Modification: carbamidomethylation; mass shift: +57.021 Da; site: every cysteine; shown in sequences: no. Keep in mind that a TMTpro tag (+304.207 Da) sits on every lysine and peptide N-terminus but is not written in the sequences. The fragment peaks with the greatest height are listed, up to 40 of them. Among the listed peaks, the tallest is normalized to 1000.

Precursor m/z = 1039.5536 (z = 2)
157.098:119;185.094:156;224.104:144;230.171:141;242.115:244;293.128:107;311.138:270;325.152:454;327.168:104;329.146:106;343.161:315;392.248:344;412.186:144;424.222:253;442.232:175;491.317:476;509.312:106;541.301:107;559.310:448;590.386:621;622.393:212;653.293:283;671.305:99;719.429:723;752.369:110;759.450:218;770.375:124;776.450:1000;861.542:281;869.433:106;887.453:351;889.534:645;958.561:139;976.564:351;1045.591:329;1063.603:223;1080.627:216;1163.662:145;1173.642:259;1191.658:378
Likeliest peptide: SVVEGISSQPGSSPSGTVV (very high)
Elemental formula: C82[13C]7H149N21[15N]2O33 | Monoisotopic mass: 2077.0864 Da | Intensity explained: 74% | Bond coverage: 10 of 18 | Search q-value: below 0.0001 | Source protein: Dystrophia myotonica WD repeat-containing protein (Dmwd, Q08274) | Position in protein: 647-665 | Neutral mass: 2077.093 Da | Residues the ladder does not order: P10-S13, P14-V19
Interpreted peaks:
m/z 157.098: int(SP-CO)
m/z 185.094: int(SP)
m/z 224.104: int(PGS-H2O)
m/z 242.115: int(PGS)
m/z 329.146: int(PGSS)
m/z 343.161: int(PSGT)
m/z 392.248: b(1)
m/z 442.232: int(PSGTV)
m/z 491.317: b(2)
m/z 541.301: y(6)-H2O
m/z 559.310: y(6)
m/z 590.386: b(3)
m/z 719.429: b(4)
m/z 776.450: b(5)
m/z 861.542: a(6)
m/z 869.433: y(10)-H2O
m/z 887.453: y(10)
m/z 889.534: b(6)
m/z 958.561: b(7)-H2O
m/z 976.564: b(7)
m/z 1045.591: b(8)-H2O
m/z 1063.603: b(8)
m/z 1163.662: a(9)
m/z 1173.642: b(9)-H2O
m/z 1191.658: b(9)

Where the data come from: The sample was taken from Mus musculus. The sample: material: medial prefrontal cortex. Enzymatic digestion was performed using trypsin. The peptides were measured on Orbitrap Fusion Lumos.